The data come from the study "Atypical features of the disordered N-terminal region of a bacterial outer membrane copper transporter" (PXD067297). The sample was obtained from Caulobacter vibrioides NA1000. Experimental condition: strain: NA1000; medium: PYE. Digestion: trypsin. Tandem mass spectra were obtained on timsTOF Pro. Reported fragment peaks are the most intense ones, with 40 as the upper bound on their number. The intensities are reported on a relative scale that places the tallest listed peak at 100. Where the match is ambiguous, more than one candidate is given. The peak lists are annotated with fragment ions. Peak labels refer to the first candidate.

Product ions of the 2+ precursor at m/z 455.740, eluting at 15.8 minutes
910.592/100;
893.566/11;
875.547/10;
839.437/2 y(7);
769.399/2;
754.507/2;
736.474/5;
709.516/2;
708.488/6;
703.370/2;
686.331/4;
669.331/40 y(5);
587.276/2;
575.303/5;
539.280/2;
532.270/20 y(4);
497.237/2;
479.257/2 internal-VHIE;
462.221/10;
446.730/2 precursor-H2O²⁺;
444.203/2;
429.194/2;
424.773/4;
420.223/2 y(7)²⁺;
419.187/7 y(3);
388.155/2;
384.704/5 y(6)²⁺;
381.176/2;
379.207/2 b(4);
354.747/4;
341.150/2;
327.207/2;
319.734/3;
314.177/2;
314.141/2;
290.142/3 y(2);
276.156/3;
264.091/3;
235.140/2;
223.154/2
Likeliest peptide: AAVHIEDR, 99%
Elemental formula: C38H63N13O13; Bonds covered: 6 of 7; From protein: Probable branched-chain-amino-acid aminotransferase (CCNA_01818, A0A0H3CAD9); Residues: 17-24; Taxon: Caulobacter vibrioides; Cleavage: one end was not made by the enzyme